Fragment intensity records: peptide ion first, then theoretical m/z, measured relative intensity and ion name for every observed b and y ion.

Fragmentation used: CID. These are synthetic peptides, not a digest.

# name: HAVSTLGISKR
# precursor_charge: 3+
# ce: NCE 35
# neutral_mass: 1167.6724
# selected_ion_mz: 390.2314
152.111[1] y2²⁺
175.119[69] y1
195.627[5] y3²⁺
198.106[6] b4²⁺
209.103[22] b2
248.629[2] b5²⁺
252.169[18] y4²⁺
280.679[49] y5²⁺
303.214[13] y2
305.171[7] b6²⁺
308.172[11] b3
333.682[20] b7²⁺
337.221[29] y6²⁺
387.745[1] y7²⁺
390.224[5] b8²⁺
390.246[5] y3
395.204[3] b4
431.261[19] y8²⁺
433.740[7] b9²⁺
480.795[49] y9²⁺
496.251[47] b5
497.788[4] b10²⁺
503.330[21] y4
516.314[56] y10²⁺
560.352[100] y5
609.336[12] b6
666.357[31] b7
673.436[4] y6
774.483[1] y7
779.441[2] b8
861.515[2] y8
866.473[1] b9

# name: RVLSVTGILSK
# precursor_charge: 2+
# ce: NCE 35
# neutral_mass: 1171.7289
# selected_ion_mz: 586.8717
234.145[38] y2
256.177[1] b2
259.171[1] y5²⁺
347.229[30] y3
357.219[2] b7²⁺
359.229[1] y7²⁺
369.261[4] b3
413.761[7] b8²⁺
456.293[6] b4
459.287[1] y9²⁺
460.313[4] y4
470.303[4] b9²⁺
513.819[10] b10²⁺
517.334[7] y5
555.361[13] b5
618.382[8] y6
656.409[10] b6
713.430[49] b7
717.451[2] y7
804.483[4] y8
826.515[100] b8
917.567[5] y9
939.599[91] b9
1016.635[8] y10
1026.631[43] b10

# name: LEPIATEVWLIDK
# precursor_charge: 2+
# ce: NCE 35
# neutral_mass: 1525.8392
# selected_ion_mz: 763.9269
243.134[4] b2
262.140[2] y2
340.187[2] b3
375.224[4] y3
387.231[1] y6²⁺
451.753[1] y7²⁺
453.271[2] b4
488.308[6] y4
502.277[1] y8²⁺
524.308[2] b5
537.795[1] y9²⁺
594.337[2] y10²⁺
625.356[7] b6
642.864[100] y11²⁺
674.387[7] y5
754.398[55] b7
773.456[3] y6
853.467[5] b8
902.498[5] y7
1003.546[7] y8
1039.546[5] b9
1074.583[5] y9
1152.630[3] b10
1187.667[1] y10
1265.714[4] b11
1284.720[15] y11
1380.741[2] b12
1413.762[1] y12

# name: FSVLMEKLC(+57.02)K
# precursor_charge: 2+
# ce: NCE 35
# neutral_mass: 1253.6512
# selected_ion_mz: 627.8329
235.108[8] b2
307.143[12] y2
334.176[11] b3
339.186[1] y5²⁺
404.706[6] y6²⁺
418.223[1] b7²⁺
420.228[16] y3
447.260[9] b4
461.248[16] y7²⁺
474.765[1] b8²⁺
510.783[52] y8²⁺
548.323[27] y4
554.299[40] y9²⁺
554.780[40] b9²⁺
578.301[4] b5
677.365[43] y5
707.343[5] b6
808.406[100] y6
835.438[4] b7
921.490[69] y7
948.522[14] b8
1020.558[15] y8
1107.590[4] y9
1108.553[14] b9

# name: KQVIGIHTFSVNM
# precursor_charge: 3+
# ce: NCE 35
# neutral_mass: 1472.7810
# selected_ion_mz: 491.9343
150.058[3] y1
235.160[1] b4²⁺
257.161[1] b2
264.101[5] y2
320.213[1] b6²⁺
356.229[1] b3
363.170[1] y3
388.742[1] b7²⁺
418.192[1] y7²⁺
439.266[1] b8²⁺
469.313[1] b4
512.801[1] b9²⁺
526.335[1] b5
556.317[7] b10²⁺
559.787[1] y10²⁺
597.270[9] y5
605.851[23] b11²⁺
609.321[1] y11²⁺
639.419[1] b6
662.872[100] b12²⁺
673.350[1] y12²⁺
698.318[1] y6
776.478[1] b7
835.377[1] y7
877.525[1] b8
948.461[1] y8
1005.482[1] y9
1024.594[1] b9
1111.626[1] b10
1118.566[1] y10

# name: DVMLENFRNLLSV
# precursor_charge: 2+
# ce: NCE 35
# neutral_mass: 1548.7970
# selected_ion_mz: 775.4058
318.202[4] y3
346.143[5] b3
351.219[1] y6²⁺
431.286[1] y4
459.227[3] b4
503.245[2] b8²⁺
545.329[3] y5
546.296[2] y9²⁺
560.266[6] b9²⁺
588.270[5] b5
602.838[9] y10²⁺
616.808[46] b10²⁺
668.358[9] y11²⁺
673.350[100] b11²⁺
701.430[17] y6
702.313[15] b6
716.866[67] b12²⁺
717.892[6] y12²⁺
848.499[10] y7
849.381[9] b7
962.542[10] y8
1005.482[9] b8
1091.584[6] y9
1119.525[4] b9
1204.668[5] y10
1232.609[16] b10
1335.709[6] y11
1345.693[20] b11
1432.725[1] b12
1434.777[1] y12

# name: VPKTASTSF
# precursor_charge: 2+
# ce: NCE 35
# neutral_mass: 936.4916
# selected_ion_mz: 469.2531
166.086[11] y1
197.128[4] b2
253.118[14] y2
325.223[3] b3
343.198[1] b7²⁺
354.166[3] y3
386.714[6] b8²⁺
419.719[100] y8²⁺
426.271[1] b4
441.198[4] y4
497.308[6] b5
512.235[1] y5
584.340[4] b6
613.283[3] y6
685.388[13] b7
741.378[16] y7
772.420[20] b8
838.430[20] y8